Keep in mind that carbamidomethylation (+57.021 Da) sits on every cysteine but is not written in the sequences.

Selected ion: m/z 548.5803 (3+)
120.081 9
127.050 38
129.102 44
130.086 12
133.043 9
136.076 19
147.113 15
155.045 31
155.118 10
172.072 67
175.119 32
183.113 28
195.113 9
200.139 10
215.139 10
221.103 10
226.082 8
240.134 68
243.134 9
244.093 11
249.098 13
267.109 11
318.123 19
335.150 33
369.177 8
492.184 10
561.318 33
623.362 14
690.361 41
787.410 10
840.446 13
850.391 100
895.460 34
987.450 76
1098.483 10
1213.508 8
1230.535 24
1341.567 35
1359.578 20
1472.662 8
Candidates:
1) GNIENEHCELICR	almost certain, 99%
PTMs: only the fixed ones
Calculated monoisotopic mass: 1642.7192 Da
Mass error: -0.1 ppm
Share of listed intensity explained: 63%
Backbone bonds with an ion: 9 of 12
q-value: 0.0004
Neutral mass: 1642.719 Da
Stretches of unproven order: G1-N2, N5-E6
Peak labels: 175.119 = y(1) | 335.150 = y(2) | 561.318 = y(4) | 690.361 = y(5) | 850.391 = y(6) | 987.450 = y(7) | 1230.535 = y(9) | 1359.578 = y(10) | 1472.662 = y(11) | 172.072 = b(2) | 318.123 = y(2)-NH3 | 1098.483 = y(8)-H2O | 1213.508 = y(9)-NH3 | 1341.567 = y(10)-H2O | 155.045 = b(2)-NH3 | 215.139 = int IE-CO | 226.082 = int EN-H2O | 243.134 = int IE | 244.093 = int EN | 249.098 = int EH-H2O | 267.109 = int EH | 133.043 = imm. C(cam)

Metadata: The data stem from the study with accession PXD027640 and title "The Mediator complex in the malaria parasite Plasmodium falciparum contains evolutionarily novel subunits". Source organism: Plasmodium falciparum 3D7. Sample conditions: strain: 3D7; genotype: PfMed31 HA-tagged; treatment: bait: PfMed31-HA. The peptides result from digestion with trypsin. The peptides were measured on Q Exactive.